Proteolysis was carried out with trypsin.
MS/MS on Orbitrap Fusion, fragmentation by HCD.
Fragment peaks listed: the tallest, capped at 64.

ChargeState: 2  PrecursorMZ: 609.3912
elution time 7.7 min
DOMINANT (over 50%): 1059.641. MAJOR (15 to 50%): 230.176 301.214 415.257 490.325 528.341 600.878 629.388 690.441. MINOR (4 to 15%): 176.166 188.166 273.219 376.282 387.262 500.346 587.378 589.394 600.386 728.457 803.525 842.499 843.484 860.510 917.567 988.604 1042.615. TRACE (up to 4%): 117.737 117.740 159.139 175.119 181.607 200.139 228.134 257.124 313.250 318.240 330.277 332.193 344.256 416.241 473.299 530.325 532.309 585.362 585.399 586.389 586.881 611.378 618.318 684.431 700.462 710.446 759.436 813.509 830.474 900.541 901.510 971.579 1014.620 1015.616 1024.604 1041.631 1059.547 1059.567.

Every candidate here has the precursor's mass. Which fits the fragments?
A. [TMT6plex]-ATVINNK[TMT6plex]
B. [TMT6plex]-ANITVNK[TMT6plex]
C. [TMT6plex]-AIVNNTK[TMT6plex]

[TMT6plex]-ANITVNK[TMT6plex], listed as B.

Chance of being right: 99%
Fragment ions: internal-NI-CO = 200.139, internal-NI = 228.134, a1+ = 273.219, b1+ = 301.214, y1+ = 376.282, a2+ = 387.262, b2+ = 415.257, y2-NH3+ = 473.299, y2+ = 490.325, a3+ = 500.346, b3+ = 528.341, y3+ = 589.394, precursor-H2O++ = 600.386, precursor-NH3++ = 600.878, b4-H2O+ = 611.378, b4+ = 629.388, y4+ = 690.441, a5+ = 700.462, b5-H2O+ = 710.446, b5+ = 728.457, y5+ = 803.525, b6+ = 842.499, y6-NH3+ = 900.541, y6+ = 917.567